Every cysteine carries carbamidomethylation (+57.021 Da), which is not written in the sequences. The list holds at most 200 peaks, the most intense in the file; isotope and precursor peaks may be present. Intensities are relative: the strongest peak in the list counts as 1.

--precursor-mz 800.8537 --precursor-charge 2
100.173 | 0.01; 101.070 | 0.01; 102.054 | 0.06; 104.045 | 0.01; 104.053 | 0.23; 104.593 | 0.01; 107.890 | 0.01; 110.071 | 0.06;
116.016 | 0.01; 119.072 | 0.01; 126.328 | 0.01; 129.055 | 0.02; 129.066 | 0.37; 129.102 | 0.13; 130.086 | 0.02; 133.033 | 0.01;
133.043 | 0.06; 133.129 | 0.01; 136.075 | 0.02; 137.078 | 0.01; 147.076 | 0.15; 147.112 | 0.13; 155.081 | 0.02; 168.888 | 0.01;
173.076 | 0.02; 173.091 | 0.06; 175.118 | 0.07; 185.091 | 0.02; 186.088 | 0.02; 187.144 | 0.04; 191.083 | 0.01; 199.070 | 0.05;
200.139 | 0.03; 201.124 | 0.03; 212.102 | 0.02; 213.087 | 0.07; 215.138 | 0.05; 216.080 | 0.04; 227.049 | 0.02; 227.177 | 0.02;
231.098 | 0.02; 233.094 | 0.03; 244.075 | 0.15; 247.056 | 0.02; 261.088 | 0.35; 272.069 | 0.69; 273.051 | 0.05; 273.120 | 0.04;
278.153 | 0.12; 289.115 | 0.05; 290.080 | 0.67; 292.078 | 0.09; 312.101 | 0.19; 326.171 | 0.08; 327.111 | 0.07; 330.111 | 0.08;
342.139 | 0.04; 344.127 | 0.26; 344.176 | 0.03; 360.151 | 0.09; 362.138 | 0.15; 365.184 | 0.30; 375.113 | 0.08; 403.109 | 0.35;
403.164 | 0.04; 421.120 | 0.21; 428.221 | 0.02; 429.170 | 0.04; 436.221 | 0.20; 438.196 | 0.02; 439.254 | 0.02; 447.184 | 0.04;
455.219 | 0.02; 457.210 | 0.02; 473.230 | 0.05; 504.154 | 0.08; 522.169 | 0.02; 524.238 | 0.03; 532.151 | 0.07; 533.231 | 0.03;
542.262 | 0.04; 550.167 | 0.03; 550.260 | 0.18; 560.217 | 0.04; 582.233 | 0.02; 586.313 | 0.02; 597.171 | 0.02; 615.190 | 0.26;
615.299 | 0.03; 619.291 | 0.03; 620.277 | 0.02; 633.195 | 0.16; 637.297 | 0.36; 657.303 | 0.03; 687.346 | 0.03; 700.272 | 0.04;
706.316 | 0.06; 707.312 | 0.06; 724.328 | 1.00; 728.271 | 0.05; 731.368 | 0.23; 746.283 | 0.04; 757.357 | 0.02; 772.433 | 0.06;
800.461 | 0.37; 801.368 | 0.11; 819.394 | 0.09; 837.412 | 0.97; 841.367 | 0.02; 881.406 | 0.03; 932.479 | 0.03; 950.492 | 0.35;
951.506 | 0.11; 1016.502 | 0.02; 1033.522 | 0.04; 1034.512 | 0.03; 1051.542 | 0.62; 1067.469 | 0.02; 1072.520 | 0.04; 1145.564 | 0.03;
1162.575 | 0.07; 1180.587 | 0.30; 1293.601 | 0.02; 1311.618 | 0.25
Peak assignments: y1 +K (147.112), y2 +M (278.153), y3 +S (365.184), y4 +A (436.221), y5 +N (550.260), y6 +S (637.297), y7 +S (724.328), y8 +L (837.412), y9 +L (950.492), y10 +T (1051.542), y11 +E (1180.587), y12 +M (1311.618), b2 +EC (290.080), b3 +M (421.120), b4 +E (550.167), y1-H2O (129.102), y1-NH3 (130.086), y6-H2O (619.291), y7-H2O (706.316), y8-H2O (819.394), y9-H2O (932.479), y10-NH3 (1034.512), y11-H2O (1162.575), b2-H2O (272.069), b3-H2O (403.109), b4-H2O (532.151), b5-H2O (633.195), b6-H2O (746.283), a1 (102.054), a4 (522.169), NA internal (186.088), TL-CO internal (187.144), LS internal (201.124), ET-H2O internal (213.087), TL internal (215.138), ET internal (231.098), ME-CO internal (233.094), ME internal (261.088), SNA internal (273.120), SSN internal (289.115), CM internal (292.078), MET-H2O internal (344.127), SSNA internal (360.151), MET internal (362.138), immonium M (104.053), immonium C(cam) (133.043)
Assignment: ECMETLLSSNASMK
Probability correct: 99%
Modifications: only the fixed ones; Calculated monoisotopic mass: 1599.6943 Da; Explained intensity: 69%; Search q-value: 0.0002; Neutral mass: 1599.693 Da; Order taken from the database: E1-C2

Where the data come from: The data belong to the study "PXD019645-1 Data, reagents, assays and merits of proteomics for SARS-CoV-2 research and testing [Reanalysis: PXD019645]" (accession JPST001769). Enzyme used for proteolysis: trypsin. The data come from Orbitrap Fusion Lumos.